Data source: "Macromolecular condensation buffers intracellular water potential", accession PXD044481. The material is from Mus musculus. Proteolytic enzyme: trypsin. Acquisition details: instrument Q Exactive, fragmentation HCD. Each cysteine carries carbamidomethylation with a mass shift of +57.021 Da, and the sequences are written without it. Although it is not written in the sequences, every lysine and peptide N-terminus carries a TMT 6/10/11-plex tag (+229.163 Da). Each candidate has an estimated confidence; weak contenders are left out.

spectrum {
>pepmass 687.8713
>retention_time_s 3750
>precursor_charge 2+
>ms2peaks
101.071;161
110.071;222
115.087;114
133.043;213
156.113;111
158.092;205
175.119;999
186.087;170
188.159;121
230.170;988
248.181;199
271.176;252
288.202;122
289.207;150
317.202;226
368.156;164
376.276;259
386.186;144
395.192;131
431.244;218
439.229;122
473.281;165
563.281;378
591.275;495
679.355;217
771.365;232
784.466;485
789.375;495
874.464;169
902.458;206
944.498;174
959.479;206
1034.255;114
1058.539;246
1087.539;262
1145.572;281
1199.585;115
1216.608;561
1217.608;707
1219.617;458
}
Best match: SNCPTIGQIR [secure]
Explained intensity: 66%
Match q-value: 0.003
Protein match: Cathepsin B (Ctsb, P10605)
Residues: 91-100
Taxon: Mus musculus
Neutral mass: 1373.728 Da
Stretches of unproven order: P4-T5
Interpreted peaks: 101.071 [Imm-Q], 133.043 [Imm-C(cam)], 158.092 [y1-NH3], 175.119 [y1], 186.087 [GQ internal], 230.170 [intact tag], 271.176 [y2-NH3], 288.202 [y2], 289.207 [a1], 317.202 [b1], 431.244 [b2], 473.281 [y4], 563.281 [a3], 591.275 [b3], 679.355 [p-NH3++], 771.365 [b5-H2O], 784.466 [y7], 789.375 [b5], 874.464 [a6], 902.458 [b6], 944.498 [y8], 959.479 [b7], 1058.539 [y9], 1087.539 [b8]